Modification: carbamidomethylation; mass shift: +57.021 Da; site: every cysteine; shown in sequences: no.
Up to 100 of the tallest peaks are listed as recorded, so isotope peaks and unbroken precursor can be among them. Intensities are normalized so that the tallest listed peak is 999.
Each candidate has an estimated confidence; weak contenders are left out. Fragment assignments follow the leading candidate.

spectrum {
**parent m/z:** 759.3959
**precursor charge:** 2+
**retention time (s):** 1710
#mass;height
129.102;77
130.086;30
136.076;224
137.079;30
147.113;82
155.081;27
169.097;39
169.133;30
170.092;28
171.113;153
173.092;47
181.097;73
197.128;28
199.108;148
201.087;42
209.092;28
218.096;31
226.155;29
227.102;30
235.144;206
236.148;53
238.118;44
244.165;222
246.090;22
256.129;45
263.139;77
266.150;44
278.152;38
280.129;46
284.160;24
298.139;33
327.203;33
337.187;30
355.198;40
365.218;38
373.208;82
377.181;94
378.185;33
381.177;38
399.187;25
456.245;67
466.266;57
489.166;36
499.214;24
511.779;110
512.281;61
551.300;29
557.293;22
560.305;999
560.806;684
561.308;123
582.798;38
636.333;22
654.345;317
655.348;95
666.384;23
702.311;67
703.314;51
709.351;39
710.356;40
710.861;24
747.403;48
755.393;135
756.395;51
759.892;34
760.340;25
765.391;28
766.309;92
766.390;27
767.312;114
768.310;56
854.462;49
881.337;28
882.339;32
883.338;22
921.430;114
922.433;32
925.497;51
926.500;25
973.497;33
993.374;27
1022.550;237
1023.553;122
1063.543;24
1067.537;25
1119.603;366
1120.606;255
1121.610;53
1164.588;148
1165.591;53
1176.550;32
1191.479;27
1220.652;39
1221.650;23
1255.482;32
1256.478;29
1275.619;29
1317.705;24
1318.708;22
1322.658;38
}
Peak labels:
mz,ion
147.11,y1
373.21,y3
557.29,y5
654.35,y6
755.39,y7
854.46,y8
925.50,y9
1022.55,y10
511.78,y10++
1119.60,y11
560.31,y11++
1220.65,y12
1317.71,y13
201.09,b2
298.14,b3
399.19,b4
129.10,y1-H2O
130.09,y1-NH3
355.20,y3-H2O
636.33,y6-H2O
551.30,y11-H2O++
280.13,b3-H2O
381.18,b4-H2O
173.09,a2
169.10,internal AP
171.11,internal AV
181.10,internal PT-H2O
199.11,internal PT
209.09,internal PE-H2O
227.10,internal PE
266.15,internal PPA
365.22,internal PPAV
466.27,internal PPAVT
512.28,y10++ M+1
560.81,y11++ M+1
561.31,y11++ M+2
655.35,y6 M+1
756.40,y7 M+1
926.50,y9 M+1
1023.55,y10 M+1
1120.61,y11 M+1
1121.61,y11 M+2
1221.65,y12 M+1
1318.71,y13 M+1
Peptide call: EAPTPPAVTPPSPEK [0.95]
Precursor error: -0.1 ppm; Matched intensity: 64%; Backbone bonds with an ion: 11 of 14; Protein: Nascent polypeptide-associated complex subunit alpha, muscle-specific form (NACA, E9PAV3); Position in protein: 1612-1626; Taxon: Homo sapiens

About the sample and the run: The material is from Homo sapiens. Experimental condition: material: right atrium biopsy; clinical group: mitral valve regurgitation; fraction: 9. Digestion of the proteins employed trypsin. Instrument used: Q Exactive. Fragmentation used: HCD.